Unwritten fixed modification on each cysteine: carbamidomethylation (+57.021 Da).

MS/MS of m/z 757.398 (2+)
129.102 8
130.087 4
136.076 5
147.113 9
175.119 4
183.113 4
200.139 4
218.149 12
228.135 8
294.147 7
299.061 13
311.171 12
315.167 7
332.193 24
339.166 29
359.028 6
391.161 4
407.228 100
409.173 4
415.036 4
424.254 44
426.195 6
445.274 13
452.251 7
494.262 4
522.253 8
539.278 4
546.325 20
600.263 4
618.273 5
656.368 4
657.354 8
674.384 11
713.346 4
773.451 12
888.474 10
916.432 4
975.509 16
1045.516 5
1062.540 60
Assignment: ID[Dehydrated]QLSSDVQTLNAK 0.85
Molecular formula: C64H108N18O24; Share of listed intensity explained: 67%; Bonds covered: 11 of 13; Precursor neutral mass: 1512.781 Da; Order not fixed by the main ion series: I1-Q3
Ions assigned: 147.113 y1, 218.149 y2, 332.193 y3, 445.274 y4, 546.325 y5, 674.384 y6, 773.451 y7, 888.474 y8, 975.509 y9, 1062.540 y10, 339.166 b3, 452.251 b4, 539.278 b5, 129.102 y1-H2O, 130.087 y1-NH3, 200.139 y2-H2O, 315.167 y3-NH3, 656.368 y6-H2O, 657.354 y6-NH3, 1045.516 y10-NH3, 522.253 b5-NH3, 183.113 a2, 311.171 a3, 424.254 a4, 228.135 internal-VQ, 426.195 internal-D[Dehydrated]QLS

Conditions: Proteins were proteolysed with trypsin. Fragmentation: HCD; instrument: Q Exactive.